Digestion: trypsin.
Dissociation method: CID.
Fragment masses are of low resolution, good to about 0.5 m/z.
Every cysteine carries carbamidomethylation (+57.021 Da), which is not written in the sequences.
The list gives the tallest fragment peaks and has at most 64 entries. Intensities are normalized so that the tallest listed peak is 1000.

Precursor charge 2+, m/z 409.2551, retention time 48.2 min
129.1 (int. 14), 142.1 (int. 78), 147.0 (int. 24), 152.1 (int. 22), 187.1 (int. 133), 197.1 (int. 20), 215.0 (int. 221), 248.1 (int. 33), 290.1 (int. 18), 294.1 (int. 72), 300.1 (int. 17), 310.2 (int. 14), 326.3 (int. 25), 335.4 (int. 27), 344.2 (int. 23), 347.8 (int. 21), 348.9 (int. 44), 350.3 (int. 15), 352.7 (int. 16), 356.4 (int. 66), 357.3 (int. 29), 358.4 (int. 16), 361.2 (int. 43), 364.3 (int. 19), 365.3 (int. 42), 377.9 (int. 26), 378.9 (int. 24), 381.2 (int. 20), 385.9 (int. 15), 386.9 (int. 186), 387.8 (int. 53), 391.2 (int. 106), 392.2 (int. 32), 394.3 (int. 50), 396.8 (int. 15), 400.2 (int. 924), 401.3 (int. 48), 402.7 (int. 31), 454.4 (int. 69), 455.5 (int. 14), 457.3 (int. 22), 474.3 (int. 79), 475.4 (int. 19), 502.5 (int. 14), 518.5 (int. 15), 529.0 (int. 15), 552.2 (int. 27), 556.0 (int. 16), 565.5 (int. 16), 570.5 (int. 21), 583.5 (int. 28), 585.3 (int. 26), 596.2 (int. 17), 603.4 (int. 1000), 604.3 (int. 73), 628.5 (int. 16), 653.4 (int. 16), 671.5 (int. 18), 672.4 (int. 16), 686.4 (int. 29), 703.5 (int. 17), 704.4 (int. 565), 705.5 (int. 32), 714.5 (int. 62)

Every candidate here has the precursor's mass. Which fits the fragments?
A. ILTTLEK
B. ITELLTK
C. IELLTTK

B (ITELLTK).

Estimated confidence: 99%
Interpreted peaks: 603.4: y(5), 400.2: p-H2O^2+, 704.4: y(6), 215.0: b(2), 187.1: a(2), 474.3: y(4), 604.3: y(5) M+1, 361.2: y(3), 248.1: y(2), 705.5: y(6) M+1, 686.4: y(6)-H2O, 585.3: y(5)-H2O, 147.0: y(1), 197.1: b(2)-H2O, 475.4: y(4) M+1